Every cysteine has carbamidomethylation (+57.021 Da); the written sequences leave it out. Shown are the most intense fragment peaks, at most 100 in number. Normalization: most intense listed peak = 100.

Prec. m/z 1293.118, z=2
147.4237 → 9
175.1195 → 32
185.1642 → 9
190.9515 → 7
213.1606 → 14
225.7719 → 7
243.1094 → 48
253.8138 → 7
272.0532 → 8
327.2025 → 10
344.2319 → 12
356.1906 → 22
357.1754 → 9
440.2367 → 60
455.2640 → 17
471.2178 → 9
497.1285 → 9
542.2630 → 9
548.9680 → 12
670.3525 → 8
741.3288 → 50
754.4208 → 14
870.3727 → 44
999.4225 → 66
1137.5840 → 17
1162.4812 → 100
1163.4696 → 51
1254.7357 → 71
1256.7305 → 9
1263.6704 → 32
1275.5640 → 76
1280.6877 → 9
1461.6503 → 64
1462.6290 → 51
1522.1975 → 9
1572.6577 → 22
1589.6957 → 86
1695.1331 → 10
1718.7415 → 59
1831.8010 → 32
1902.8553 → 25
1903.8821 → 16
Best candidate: LVNQLDALEQWLYEEGEDQHR
Chance of being right: 0.99
Runners-up: none
PTMs: none; Chemical formula: C113H169N31O39; Theoretical neutral mass: 2584.2194 Da; Matched intensity: 69%; Protein: 97 kDa heat shock protein isoform X1 (LOC113508321, A0A7E5X348); Protein positions: 662-682; Stretches of unproven order: L1-V2, L5-D6, G16-D18, Q19-H20
Fragment annotation:
y1: 175.12
y3: 440.24
y6: 741.33
y7: 870.37
y8: 999.42
y9: 1162.48
y10: 1275.56
y11: 1461.65
y12: 1589.70
y13: 1718.74
y14: 1831.80
y15: 1902.86
b2: 213.16
b3: 327.20
b4: 455.26
b7: 754.42
y12-17: 1572.66
a2: 185.16
internal NQ: 243.11
internal QLD: 357.18
internal NQLD: 471.22

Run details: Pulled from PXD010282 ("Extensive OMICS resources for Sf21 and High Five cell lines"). The study's record names Spodoptera frugiperda and Trichoplusia ni. The sample: strain: High Five; material: cells; extract: tryptic peptides, high pH reversed-phase prefractionated; method: MaxQuant Andromeda peak list, HCD FTMS. Proteolytic enzyme: trypsin. Charge deconvolution was applied to those fragments whose charge was readable.